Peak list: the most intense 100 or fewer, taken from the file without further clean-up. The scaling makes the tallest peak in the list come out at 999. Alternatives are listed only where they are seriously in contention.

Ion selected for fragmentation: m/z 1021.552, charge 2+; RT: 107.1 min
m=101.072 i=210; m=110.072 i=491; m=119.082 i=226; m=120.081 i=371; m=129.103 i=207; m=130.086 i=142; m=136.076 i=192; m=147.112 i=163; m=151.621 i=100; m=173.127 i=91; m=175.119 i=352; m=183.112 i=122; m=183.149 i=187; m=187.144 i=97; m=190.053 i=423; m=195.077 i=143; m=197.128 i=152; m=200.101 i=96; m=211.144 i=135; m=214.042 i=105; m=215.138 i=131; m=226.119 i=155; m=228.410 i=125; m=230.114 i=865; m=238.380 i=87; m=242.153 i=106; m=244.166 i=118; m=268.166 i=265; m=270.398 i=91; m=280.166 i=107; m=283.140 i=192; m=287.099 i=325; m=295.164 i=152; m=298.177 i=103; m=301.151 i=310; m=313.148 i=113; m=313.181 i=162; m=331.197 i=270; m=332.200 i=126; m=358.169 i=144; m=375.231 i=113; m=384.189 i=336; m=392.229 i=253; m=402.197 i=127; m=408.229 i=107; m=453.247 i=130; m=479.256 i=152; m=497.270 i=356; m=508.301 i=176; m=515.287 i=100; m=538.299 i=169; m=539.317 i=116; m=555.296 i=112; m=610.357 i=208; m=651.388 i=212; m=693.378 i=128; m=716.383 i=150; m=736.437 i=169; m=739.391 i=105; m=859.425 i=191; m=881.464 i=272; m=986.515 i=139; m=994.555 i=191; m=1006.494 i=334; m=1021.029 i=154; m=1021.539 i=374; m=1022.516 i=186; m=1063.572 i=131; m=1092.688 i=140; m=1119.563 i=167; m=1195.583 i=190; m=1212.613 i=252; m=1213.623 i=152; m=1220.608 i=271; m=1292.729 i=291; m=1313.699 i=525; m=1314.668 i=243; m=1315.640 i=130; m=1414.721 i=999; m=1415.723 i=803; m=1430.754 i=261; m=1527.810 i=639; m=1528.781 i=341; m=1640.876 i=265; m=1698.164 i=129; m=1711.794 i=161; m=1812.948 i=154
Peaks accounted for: [(175.119, "y_1"), (375.231, "y_3"), (538.299, "y_4"), (651.388, "y_5"), (881.464, "y_7"), (994.555, "y_8"), (1212.613, "y_9"), (1313.699, "y_10"), (1414.721, "y_11"), (1527.810, "y_12"), (1640.876, "y_13"), (1812.948, "y_15"), (230.114, "b_2"), (301.151, "b_3"), (402.197, "b_4"), (515.287, "b_5"), (1195.583, "y_9-NH3"), (283.140, "b_3-H2O"), (384.189, "b_4-H2O"), (497.270, "b_5-H2O"), (610.357, "b_6-H2O"), (1021.539, "precursor 2+"), (187.144, "internal TL-CO"), (197.128, "internal TL-H2O"), (200.101, "internal QA"), (215.138, "internal TL"), (101.072, "Imm-Q"), (136.076, "Imm-Y"), (1213.623, "y_9 isotope"), (1415.723, "y_11 isotope")]
Candidates:
1) TQATLLTTW[Dioxidation]LTELYLSR [90%]
PTMs: dioxidation on W9; Formula: C92H148N22O30; Calculated monoisotopic mass: 2041.0732 Da; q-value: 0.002; Protein: Vacuolar protein sorting-associated protein 18 homolog (VPS18, Q9P253); Species: Homo sapiens; Precursor neutral mass: 2041.089 Da; Stretches of unproven order: T1-Q2, T11-E12, L15-S16

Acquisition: The sample was sourced from Homo sapiens. Conditions of this sample: strain: VCaP; material: prostate cancer cell line. For digestion, trypsin was used. Peptides were fragmented with HCD and the spectra were recorded on Q Exactive Plus.